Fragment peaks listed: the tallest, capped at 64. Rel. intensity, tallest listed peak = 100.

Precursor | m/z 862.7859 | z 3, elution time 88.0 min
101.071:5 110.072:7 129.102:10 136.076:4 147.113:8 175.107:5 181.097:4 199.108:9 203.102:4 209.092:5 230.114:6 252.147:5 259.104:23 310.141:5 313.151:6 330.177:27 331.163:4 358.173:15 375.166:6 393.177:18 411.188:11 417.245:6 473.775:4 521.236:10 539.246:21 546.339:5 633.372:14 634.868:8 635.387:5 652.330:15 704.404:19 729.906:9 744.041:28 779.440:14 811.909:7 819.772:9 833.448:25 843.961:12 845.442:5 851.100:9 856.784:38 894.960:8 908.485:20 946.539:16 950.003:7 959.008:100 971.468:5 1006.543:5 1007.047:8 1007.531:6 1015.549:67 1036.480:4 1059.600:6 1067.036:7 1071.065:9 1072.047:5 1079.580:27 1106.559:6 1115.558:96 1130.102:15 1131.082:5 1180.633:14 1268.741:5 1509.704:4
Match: EPTTQITEEVRDQLLEASAATRK (secure, 99%)
Modified residues: none
Protein match: Inositol 1,4,5-trisphosphate-gated calcium channel ITPR1 (Itpr1, P11881)
Position in protein: 1902-1924
Observed mass: 2585.336 Da
Order not shown by the fragments: R11-L14, A19-R22
Peaks accounted for:
959.008	y17++
1015.549	y18++
856.784	p-H2O+++
1079.580	y19++
833.448	y8+
539.246	b5-H2O+
908.485	y16++
704.404	y7+
946.539	y9+
652.330	b6-H2O+
1130.102	y20++
633.372	y6+
1180.633	y21++
779.440	y14++
843.961	y15++
411.188	b4-H2O+
129.102	y1-H2O+
819.772	y22+++
1071.065	y19-NH3++
199.108	a2+
729.906	y13++
147.113	y1+
1007.047	y18-H2O++ 13C
811.909	b14-H2O++
950.003	y17-H2O++
230.114	int. TQ
313.151	int. TTQ-H2O
310.141	b3-H2O+
546.339	y5+
175.107	int. TT-CO
101.071	immonium Q
1006.543	y18-H2O++
209.092	b2-H2O+
331.163	int. TTQ
473.775	y9++
203.102	int. TT

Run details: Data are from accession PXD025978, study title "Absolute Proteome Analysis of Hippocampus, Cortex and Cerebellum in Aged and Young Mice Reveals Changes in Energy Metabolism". Sample organism: Mus musculus. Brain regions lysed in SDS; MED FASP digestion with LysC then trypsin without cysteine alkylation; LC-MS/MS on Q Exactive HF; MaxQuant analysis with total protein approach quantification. Sample details: strain: C57BL/10J; extract: SDS lysate, MED FASP LysC and trypsin digest. Enzyme used for proteolysis: trypsin. Instrument: Q Exactive HF; fragmentation: HCD.